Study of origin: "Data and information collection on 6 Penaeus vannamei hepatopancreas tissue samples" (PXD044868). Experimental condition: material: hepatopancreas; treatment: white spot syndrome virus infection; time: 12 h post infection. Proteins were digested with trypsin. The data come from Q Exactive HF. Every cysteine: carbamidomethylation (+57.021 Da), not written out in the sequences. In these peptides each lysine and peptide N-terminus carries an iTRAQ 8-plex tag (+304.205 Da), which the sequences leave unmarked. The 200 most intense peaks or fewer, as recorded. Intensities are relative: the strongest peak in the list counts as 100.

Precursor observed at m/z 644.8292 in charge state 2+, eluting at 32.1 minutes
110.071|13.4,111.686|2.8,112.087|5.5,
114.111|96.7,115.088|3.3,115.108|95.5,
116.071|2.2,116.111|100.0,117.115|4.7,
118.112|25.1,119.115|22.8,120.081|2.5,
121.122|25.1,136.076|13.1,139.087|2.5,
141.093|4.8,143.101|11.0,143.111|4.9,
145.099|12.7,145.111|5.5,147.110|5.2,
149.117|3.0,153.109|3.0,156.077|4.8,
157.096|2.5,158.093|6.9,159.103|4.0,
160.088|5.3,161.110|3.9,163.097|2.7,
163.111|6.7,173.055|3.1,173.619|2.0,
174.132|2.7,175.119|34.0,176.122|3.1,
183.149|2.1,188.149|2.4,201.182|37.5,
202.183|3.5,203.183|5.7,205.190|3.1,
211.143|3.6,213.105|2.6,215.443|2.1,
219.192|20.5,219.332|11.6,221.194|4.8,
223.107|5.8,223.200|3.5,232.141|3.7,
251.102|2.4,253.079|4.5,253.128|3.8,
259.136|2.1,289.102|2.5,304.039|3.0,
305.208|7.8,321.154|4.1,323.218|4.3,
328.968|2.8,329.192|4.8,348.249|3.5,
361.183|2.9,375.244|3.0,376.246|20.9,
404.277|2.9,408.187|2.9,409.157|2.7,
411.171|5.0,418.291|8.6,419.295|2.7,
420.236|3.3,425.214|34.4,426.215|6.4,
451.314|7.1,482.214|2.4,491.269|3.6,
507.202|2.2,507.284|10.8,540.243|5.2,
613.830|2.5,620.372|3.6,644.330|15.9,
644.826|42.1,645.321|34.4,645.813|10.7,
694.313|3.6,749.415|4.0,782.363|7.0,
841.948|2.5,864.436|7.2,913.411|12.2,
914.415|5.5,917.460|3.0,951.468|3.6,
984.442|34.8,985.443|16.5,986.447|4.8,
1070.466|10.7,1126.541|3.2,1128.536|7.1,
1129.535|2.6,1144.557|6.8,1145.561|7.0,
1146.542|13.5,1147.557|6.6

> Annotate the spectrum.
112.09 (immonium R-NH3), 114.11 (reporter ion), 115.11 (reporter ion), 116.11 (reporter ion), 117.12 (reporter ion), 118.11 (reporter ion), 119.12 (reporter ion), 121.12 (reporter ion), 136.08 (immonium Y), 158.09 (y1-NH3), 175.12 (y1), 176.12 (y1 M+1), 321.15 (y2-NH3), 348.25 (a1), 376.25 (b1), 408.19 (y3-NH3), 425.21 (y3), 426.22 (y3 M+1), 507.28 (b2), 540.24 (y4), 620.37 (b3), 644.83 (p 2+), 749.42 (b4), 782.36 (y6), 864.44 (b5), 913.41 (y7), 914.42 (y7 M+1), 951.47 (b6)

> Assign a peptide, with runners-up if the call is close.
AMLEDSYR (99%)